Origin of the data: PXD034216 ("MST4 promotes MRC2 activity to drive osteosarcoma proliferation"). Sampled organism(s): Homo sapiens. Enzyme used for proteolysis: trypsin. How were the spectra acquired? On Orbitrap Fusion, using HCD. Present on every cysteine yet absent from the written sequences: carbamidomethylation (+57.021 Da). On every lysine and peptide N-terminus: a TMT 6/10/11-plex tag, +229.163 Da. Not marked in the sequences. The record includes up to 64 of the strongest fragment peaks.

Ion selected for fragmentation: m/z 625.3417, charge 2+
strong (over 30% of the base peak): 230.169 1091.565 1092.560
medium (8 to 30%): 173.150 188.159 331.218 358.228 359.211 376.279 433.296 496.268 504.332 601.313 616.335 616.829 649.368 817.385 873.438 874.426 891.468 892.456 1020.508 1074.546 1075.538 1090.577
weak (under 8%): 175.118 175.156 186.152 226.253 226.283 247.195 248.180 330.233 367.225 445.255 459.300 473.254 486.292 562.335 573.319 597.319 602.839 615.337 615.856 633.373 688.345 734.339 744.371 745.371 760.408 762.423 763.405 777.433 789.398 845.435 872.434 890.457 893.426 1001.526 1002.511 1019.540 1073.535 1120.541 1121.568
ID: ENQSEGK, probability 99%
Formula: C46[13C]8H90N12[15N]2O19; Theoretical neutral mass: 1248.6716 Da; Share of listed intensity explained: 43%; Backbone bonds with an ion: 6 of 6; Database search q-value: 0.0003; From protein: Vacuolar protein sorting-associated protein 4A (VPS4A, Q9UN37); Species: Homo sapiens; Observed mass: 1248.669 Da; Order not fixed by the main ion series: none
Fragment annotation: y1 376.28, y2 433.30, y3 562.34, y4 649.37, y5 777.43, y6 891.47, b1 359.21, b2 473.25, b3 601.31, b4 688.35, b5 817.39, y5-NH3 760.41, a1 331.22, a2 445.26, a3 573.32, p-H2O^2+ 616.34, p-NH3^2+ 616.83, intact tag 230.17